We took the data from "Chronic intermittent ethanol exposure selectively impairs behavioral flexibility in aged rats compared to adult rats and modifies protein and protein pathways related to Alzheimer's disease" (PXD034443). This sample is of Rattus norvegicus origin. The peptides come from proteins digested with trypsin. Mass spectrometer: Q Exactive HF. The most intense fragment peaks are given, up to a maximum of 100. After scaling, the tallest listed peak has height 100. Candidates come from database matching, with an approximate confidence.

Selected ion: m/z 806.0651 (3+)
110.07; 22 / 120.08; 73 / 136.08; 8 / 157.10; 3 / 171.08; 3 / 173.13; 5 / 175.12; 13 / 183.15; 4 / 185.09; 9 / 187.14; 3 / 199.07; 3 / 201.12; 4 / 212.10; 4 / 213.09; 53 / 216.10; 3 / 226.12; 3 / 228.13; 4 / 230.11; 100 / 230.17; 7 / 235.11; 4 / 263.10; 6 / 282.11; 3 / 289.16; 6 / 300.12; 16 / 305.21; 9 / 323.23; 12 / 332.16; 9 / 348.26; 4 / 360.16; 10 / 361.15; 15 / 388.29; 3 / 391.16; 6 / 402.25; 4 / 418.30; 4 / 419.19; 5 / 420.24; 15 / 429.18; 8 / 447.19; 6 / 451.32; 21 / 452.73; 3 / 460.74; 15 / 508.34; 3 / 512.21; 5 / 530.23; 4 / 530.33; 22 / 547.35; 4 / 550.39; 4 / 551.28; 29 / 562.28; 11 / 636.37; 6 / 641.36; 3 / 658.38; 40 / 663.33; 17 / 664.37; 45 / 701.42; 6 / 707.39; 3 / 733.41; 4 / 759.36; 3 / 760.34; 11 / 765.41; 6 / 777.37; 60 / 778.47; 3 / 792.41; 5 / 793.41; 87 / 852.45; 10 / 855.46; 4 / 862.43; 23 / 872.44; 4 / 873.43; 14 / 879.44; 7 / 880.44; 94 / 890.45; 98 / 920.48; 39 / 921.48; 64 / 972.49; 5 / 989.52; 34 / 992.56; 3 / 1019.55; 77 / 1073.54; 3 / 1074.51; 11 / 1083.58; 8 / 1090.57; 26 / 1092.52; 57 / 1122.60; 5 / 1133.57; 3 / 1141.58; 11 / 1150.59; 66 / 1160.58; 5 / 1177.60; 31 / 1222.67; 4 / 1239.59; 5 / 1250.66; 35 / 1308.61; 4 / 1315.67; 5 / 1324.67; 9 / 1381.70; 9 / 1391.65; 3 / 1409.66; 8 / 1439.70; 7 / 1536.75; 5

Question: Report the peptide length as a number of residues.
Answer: The peptide has 18 residues.

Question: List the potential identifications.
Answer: [TMTpro]-DMLESPDFSTVLNTC[Carbamidomethyl]LNR
ID confidence: very strong, 99%
Next best: n/a

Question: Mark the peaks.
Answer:
y_1	175.12
y_2	289.16
y_3	402.25
y_4	562.28
y_5	663.33
y_6	777.37
y_7	890.45
y_8	989.52
y_9	1090.57
y_10	1177.60
y_11	1324.67
y_12	1439.70
y_13	1536.75
b_1	420.24
b_2	551.28
b_3	664.37
b_4	793.41
b_5	880.44
b_7	1092.52
b_8	1239.59
y_6-H2O	759.36
y_6-NH3	760.34
y_7-H2O	872.44
y_7-NH3	873.43
y_8-NH3	972.49
y_9-NH3	1073.54
y_10-NH3	1160.58
b_5-H2O	862.43
b_7-H2O	1074.51
b_9-H2O	1308.61
b_10-H2O	1409.66
a_3	636.37
a_4	765.41
a_5	852.45
internal-SP-CO	157.10
internal-TV-CO	173.13
internal-SP	185.09
internal-TV	201.12
internal-PD	213.09
internal-NT	216.10
internal-LN	228.13
internal-FS	235.11
internal-DF	263.10
internal-SPD-H2O	282.11
internal-SPD	300.12
internal-PDF	360.16
internal-SPDF	447.19
immonium F	120.08
tag ion	305.21

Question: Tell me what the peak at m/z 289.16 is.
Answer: Peak m/z 289.16 -> y_2: the last 2 residues (NR), charge 1+.